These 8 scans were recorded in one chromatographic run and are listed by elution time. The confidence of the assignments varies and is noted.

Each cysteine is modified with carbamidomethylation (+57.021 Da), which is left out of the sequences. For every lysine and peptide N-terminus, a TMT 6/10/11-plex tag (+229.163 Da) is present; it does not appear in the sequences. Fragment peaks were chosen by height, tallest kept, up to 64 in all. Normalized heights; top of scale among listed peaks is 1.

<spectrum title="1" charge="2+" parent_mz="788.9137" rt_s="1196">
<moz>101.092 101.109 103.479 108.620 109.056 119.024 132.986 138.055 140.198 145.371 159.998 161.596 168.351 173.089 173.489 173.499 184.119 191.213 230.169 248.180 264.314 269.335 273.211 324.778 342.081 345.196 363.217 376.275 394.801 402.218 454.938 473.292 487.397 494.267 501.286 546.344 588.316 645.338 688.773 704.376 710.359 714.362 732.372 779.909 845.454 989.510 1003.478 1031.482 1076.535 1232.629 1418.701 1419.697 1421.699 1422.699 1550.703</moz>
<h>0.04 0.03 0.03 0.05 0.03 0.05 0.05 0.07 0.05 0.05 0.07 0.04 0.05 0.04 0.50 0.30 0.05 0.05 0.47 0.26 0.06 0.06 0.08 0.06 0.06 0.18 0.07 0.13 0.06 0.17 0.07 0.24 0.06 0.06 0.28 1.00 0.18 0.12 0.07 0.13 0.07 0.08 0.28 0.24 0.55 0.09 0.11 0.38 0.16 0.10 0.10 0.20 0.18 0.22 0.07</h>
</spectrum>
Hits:
* DGVSGSP[+15.9949]GEP[+15.9949]GK - 70%
Measured neutral mass: 1575.813 Da
Fragment annotation:
| m/z | ion |
|---|---|
| 376.275 | y1 |
| 546.344 | y3 |
| 845.454 | y6 |
| 989.510 | y8 |
| 1076.535 | y9 |
| 1232.629 | y11 |
| 345.196 | b1 |
| 402.218 | b2 |
| 501.286 | b3 |
| 588.316 | b4 |
| 645.338 | b5 |
| 732.372 | b6 |
| 1031.482 | b9 |
| 714.362 | b6-H2O |
| 473.292 | a3 |
| 704.376 | a6 |
| 779.909 | parent-H2O++ |
| 230.169 | tag ion |

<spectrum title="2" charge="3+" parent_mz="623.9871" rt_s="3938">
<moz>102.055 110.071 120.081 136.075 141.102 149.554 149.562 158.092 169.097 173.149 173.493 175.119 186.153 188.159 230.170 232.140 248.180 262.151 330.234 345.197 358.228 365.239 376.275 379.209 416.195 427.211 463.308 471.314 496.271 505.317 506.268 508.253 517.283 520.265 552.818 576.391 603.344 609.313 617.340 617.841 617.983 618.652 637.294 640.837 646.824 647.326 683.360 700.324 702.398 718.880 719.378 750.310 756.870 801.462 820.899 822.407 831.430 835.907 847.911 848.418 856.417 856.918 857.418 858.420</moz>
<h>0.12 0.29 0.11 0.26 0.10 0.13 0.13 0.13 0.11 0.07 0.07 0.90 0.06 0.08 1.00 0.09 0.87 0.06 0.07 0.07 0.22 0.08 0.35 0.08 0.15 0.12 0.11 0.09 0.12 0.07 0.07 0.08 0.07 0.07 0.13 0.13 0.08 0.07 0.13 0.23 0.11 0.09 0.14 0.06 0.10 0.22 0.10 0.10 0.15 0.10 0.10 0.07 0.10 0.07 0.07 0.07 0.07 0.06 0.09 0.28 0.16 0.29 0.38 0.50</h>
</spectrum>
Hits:
* QLSSGVSEIQQTADR with a sodium ion in place of a proton (+21.982 Da); the site is not settled - 40%
Measured neutral mass: 1868.939 Da
Fragment annotation:
| m/z | ion |
|---|---|
| 175.119 | y1 |
| 831.430 | y7 |
| 700.324 | y13++ |
| 756.870 | y14++ |
| 358.228 | b1 |
| 471.314 | b2 |
| 702.398 | b5 |
| 801.462 | b6 |
| 158.092 | y1-NH3 |
| 330.234 | a1 |
| 617.983 | parent-H2O+++ |
| 230.170 | tag ion |

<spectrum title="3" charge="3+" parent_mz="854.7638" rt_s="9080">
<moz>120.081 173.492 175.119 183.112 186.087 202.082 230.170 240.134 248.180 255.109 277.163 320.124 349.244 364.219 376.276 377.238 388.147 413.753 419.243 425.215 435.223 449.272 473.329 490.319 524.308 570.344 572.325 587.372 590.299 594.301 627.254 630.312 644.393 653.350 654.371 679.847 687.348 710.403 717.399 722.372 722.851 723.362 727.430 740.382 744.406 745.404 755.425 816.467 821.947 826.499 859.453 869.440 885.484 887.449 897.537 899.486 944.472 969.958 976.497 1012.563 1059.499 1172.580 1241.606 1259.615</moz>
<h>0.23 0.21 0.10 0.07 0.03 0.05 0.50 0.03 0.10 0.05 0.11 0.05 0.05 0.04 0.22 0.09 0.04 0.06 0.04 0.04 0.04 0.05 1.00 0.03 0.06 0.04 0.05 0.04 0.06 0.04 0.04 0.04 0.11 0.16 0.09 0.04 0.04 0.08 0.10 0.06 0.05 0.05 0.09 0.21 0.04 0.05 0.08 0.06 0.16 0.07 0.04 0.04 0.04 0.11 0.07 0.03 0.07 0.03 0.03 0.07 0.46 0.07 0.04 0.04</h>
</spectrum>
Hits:
* AMTDCGRPHREM[+15.9949]RMNPK at M+1 - 45%
* AMTDCGRPHREMRM[+15.9949]NPK at M+1 - 20%
* AMTDCGRP[+15.9949]HREMRMNPK at M+1 - 5%
The doubt is over which residue is modified.
Measured neutral mass: 2561.270 Da (M+1 peak)
Fragment annotation for the leading candidate:
| m/z | ion |
|---|---|
| 376.276 | y1 |
| 473.329 | y2 |
| 587.372 | y3 |
| 722.372 | y9++ |
| 570.344 | y3-NH3 |
| 630.312 | b4-H2O |
| 230.170 | tag ion |

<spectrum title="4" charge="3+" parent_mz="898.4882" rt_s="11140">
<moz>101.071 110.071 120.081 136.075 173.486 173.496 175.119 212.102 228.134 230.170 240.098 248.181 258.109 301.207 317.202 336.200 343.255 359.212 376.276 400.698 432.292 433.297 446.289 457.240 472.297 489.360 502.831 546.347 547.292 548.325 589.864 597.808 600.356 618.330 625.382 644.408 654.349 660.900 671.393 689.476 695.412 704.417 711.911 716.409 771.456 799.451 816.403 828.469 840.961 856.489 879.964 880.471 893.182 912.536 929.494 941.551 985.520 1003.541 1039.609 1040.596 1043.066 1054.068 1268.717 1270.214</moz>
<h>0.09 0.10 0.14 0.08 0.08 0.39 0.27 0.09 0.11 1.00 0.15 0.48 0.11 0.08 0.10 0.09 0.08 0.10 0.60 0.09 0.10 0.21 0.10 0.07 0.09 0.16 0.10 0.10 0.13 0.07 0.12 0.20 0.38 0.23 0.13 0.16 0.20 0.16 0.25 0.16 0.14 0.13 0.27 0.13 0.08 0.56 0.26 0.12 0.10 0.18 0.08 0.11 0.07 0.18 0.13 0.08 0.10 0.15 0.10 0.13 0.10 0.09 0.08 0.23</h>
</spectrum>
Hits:
* LEQAQEM[+15.9949]MKEAEERHK at M+3 - 30%
* LEQAQEMM[+15.9949]KEAEERHK at M+3 - 20%
The doubt is over which residue is modified.
Measured neutral mass: 2692.443 Da (M+3 peak)
Fragment annotation for the leading candidate:
| m/z | ion |
|---|---|
| 376.276 | y1 |
| 343.255 | b1 |
| 472.297 | b2 |
| 600.356 | b3 |
| 671.393 | b4 |
| 799.451 | b5 |
| 771.456 | a5 |
| 101.071 | imm. Q |
| 110.071 | imm. H |
| 230.170 | tag ion |

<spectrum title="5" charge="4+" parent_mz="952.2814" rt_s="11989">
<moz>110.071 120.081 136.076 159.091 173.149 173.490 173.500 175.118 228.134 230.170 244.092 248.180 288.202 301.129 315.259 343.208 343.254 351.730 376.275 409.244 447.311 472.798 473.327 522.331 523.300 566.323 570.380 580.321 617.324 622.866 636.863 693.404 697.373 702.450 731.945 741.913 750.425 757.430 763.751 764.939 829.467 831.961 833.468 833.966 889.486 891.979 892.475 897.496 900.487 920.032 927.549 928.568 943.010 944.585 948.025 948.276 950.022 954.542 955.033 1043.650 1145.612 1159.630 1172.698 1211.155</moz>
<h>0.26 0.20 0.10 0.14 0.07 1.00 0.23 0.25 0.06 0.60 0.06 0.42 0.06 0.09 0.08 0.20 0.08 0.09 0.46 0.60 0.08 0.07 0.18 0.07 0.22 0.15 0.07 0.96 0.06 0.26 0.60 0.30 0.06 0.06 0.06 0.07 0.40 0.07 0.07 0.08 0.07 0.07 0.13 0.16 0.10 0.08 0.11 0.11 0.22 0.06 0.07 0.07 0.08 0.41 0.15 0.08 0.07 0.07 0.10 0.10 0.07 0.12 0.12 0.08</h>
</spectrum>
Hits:
* KDDVENILNWNVLQHENIEVPFKPAR at M+1 - 99%
Formula: C164[13C]12H277N42[15N]3O48; Monoisotopic mass: 3804.0931 Da; Source protein: Cytoplasmic aconitate hydratase (ACO1, A0A0B8RTY4); Protein's organism: Sus scrofa; Measured neutral mass: 3805.096 Da (M+1 peak); Order not fixed by the main ion series: K1-D2, V4-E5, W10-N11, E16-I18, P21-K23, P24-A25
Fragment annotation:
| m/z | ion |
|---|---|
| 175.118 | y1 |
| 343.208 | y3 |
| 944.585 | y6 |
| 472.798 | y6++ |
| 1043.650 | y7 |
| 522.331 | y7++ |
| 1172.698 | y8 |
| 764.939 | y11++ |
| 833.468 | y12++ |
| 897.496 | y13++ |
| 702.450 | b2 |
| 351.730 | b2++ |
| 409.244 | b3++ |
| 523.300 | b5++ |
| 1159.630 | b6 |
| 580.321 | b6++ |
| 636.863 | b7++ |
| 693.404 | b8++ |
| 750.425 | b9++ |
| 900.487 | b11++ |
| 950.022 | b12++ |
| 741.913 | b9-NH3++ |
| 891.979 | b11-NH3++ |
| 228.134 | int(NI) |
| 244.092 | int(EN) |
| 301.129 | int(NW) |
| 110.071 | imm. H |
| 120.081 | imm. F |
| 159.091 | imm. W |
| 230.170 | tag ion |
| 833.966 | y12++ M+1 |
| 892.475 | b11-NH3++ M+1 |

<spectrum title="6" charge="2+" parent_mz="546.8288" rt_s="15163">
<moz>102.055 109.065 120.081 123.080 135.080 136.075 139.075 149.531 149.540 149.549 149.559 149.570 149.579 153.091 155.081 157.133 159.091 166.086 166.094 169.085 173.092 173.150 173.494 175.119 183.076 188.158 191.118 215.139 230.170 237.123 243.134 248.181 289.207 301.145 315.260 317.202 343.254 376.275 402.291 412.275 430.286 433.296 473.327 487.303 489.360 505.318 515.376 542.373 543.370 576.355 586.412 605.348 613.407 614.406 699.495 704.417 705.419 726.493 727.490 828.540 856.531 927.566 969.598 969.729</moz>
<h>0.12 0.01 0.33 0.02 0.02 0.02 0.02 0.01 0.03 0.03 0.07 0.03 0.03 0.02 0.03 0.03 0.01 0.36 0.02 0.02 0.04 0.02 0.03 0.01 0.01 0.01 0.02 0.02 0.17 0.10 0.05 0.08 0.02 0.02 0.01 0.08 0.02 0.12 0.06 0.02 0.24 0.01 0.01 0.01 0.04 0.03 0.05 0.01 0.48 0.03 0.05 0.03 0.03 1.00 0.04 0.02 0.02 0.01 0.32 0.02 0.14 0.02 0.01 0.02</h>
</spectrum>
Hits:
* SLLALEAF - 99%
Formula: C49[13C]4H86N9[15N]O14; Monoisotopic mass: 1091.6430 Da; Mass error: +0.1 ppm; Measured neutral mass: 1091.643 Da; Termini: one end was not made by the enzyme; Order not fixed by the main ion series: none
Fragment annotation:
| m/z | ion |
|---|---|
| 166.086 | y1 |
| 237.123 | y2 |
| 317.202 | b1 |
| 430.286 | b2 |
| 543.370 | b3 |
| 614.406 | b4 |
| 727.490 | b5 |
| 856.531 | b6 |
| 927.566 | b7 |
| 412.275 | b2-H2O |
| 289.207 | a1 |
| 402.291 | a2 |
| 515.376 | a3 |
| 586.412 | a4 |
| 699.495 | a5 |
| 828.540 | a6 |
| 215.139 | int(LE-CO) |
| 243.134 | int(LE) |
| 102.055 | imm. E |
| 120.081 | imm. F |
| 230.170 | tag ion |

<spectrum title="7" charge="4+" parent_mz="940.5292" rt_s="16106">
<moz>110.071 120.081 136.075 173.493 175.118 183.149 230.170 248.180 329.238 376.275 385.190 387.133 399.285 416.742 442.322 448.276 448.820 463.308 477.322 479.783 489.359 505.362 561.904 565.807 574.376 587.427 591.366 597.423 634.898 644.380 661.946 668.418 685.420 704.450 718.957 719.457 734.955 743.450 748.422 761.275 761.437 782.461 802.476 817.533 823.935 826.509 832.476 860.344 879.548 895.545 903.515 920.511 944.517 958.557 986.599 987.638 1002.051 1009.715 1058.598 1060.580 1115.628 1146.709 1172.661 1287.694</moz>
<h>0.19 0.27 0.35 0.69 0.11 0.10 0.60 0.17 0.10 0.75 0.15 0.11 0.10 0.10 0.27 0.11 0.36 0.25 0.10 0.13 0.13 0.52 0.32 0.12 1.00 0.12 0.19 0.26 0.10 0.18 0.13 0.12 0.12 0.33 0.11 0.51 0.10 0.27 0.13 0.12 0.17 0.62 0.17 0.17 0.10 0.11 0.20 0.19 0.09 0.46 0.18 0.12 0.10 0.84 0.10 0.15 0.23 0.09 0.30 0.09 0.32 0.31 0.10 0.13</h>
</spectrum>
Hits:
* DVFGLAASSDQLNVISCQGLVTPGRPGISLVK at M+2 - 55%
Measured neutral mass: 3758.088 Da (M+2 peak)
Fragment annotation:
| m/z | ion |
|---|---|
| 376.275 | y1 |
| 761.437 | b5 |
| 832.476 | b6 |
| 903.515 | b7 |
| 463.308 | y7-NH3++ |
| 668.418 | y11-H2O++ |
| 120.081 | imm. F |
| 230.170 | tag ion |

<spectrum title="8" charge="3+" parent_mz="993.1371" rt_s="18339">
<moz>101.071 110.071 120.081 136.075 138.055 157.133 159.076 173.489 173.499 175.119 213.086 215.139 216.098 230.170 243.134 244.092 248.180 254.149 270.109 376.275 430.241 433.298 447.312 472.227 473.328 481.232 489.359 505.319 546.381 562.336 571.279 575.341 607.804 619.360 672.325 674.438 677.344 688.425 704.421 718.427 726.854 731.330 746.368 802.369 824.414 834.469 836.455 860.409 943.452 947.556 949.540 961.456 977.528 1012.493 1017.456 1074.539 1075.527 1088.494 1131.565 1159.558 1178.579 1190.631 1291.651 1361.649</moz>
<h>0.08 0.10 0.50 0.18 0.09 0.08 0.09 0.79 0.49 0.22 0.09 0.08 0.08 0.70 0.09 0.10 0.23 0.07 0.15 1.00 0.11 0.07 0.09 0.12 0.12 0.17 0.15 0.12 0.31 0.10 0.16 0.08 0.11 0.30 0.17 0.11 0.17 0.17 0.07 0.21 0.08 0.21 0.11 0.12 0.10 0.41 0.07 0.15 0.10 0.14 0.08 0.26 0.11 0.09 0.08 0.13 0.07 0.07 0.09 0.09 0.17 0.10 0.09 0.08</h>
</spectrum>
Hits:
* FGQDFSTFLEAGVEMASQAPSQEDR at M+1 - 90%
Formula: C126[13C]4H195N32[15N]O45S; Monoisotopic mass: 2975.3810 Da; Measured neutral mass: 2976.389 Da (M+1 peak); Order not fixed by the main ion series: F1-D4, S6-T7, L9-M15, S17-Q18, P20-D24
Fragment annotation:
| m/z | ion |
|---|---|
| 175.119 | y1 |
| 731.330 | y6 |
| 802.369 | y7 |
| 1017.456 | y9 |
| 1088.494 | y10 |
| 677.344 | b4 |
| 824.414 | b5 |
| 1012.493 | b7 |
| 1159.558 | b8 |
| 1131.565 | a8 |
| 101.071 | imm. Q |
| 120.081 | imm. F |
| 230.170 | tag ion |

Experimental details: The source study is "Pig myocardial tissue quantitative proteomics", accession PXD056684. The material is from Sus scrofa domesticus. Recorded for this sample: strain: Large White; material: myocardial tissue. Peptides were produced with trypsin as the protease. Precursors were fragmented using HCD; instrument: Orbitrap Fusion.